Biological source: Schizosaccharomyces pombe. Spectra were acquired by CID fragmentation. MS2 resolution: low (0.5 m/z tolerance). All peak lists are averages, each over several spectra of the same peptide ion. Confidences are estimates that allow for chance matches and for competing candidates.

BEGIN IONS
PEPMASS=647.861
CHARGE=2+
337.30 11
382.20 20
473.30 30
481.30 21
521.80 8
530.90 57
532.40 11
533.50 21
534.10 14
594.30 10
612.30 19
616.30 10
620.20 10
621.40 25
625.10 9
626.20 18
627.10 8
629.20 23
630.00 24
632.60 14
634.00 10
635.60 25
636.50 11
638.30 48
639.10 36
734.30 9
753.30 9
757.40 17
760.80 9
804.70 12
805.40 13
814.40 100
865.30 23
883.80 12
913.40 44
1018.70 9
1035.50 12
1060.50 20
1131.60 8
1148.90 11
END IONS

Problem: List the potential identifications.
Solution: SFFVGNGINVLK, 99%

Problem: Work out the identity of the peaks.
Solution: 382.20 b3, 473.30 y4, 481.30 b4, 530.90 y10^2+, 757.40 y7, 805.40 b8-17, 814.40 y8, 913.40 y9, 1035.50 b10, 1060.50 y10, 1131.60 b11-17

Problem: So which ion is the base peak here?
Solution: It is y8 at m/z 814.40: the last 8 residues (GNGINVLK), charge 1+.

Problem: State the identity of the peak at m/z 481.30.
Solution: mz=481.30; ion=b4; description=the first 4 residues (SFFV), charge 1+